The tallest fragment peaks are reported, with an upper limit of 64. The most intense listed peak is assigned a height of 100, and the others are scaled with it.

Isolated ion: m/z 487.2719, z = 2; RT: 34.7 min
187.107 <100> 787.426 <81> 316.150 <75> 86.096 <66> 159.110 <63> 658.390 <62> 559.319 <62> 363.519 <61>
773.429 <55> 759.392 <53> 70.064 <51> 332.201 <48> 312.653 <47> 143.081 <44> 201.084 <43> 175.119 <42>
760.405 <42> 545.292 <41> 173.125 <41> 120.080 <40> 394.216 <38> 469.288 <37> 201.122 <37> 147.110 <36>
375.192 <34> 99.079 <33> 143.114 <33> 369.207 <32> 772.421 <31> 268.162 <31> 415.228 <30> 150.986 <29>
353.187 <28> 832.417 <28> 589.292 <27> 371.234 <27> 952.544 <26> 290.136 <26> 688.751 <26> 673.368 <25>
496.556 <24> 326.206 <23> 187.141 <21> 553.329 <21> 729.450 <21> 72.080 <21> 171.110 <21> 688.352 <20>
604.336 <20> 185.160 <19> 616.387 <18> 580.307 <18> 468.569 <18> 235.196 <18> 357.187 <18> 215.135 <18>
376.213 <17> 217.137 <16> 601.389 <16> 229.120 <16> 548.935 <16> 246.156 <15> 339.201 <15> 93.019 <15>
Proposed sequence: SVEVALEAR
Match probability: 99%
Other possibilities: none found
Formula: C41H72N12O15 | Calculated mass: 972.5240 Da | Backbone bonds with an ion: 6 of 8 | Order taken from the database: S1-V2, A5-L6
Peak identities:
  72.080 imm(V)
  86.096 imm(L/I)
  159.110 a2
  175.119 y1
  187.107 b2
  246.156 y2
  316.150 b3
  357.187 y3-H2O
  375.192 y3
  394.216 y7^2
  559.319 y5
  658.390 y6
  787.426 y7

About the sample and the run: The sample is from Morus alba. Lyophilized cells washed, phenol protein extraction, methanol/ammonium acetate precipitation, trypsin digestion, C18 cleanup; Agilent 1290 UHPLC with AdvanceBio Peptide mapping column, 3-40% ACN gradient, 6550 iFunnel Q-TOF, Auto MS/MS top 20, label-free. Experimental condition: material: suspension culture cells; extract: total protein, phenol extraction, tryptic digest; treatment: control (unelicited); time: 72 h. Digestion: trypsin. The instrument in this experiment was 6550 iFunnel Q-TOF LC/MS; ions were fragmented by CID.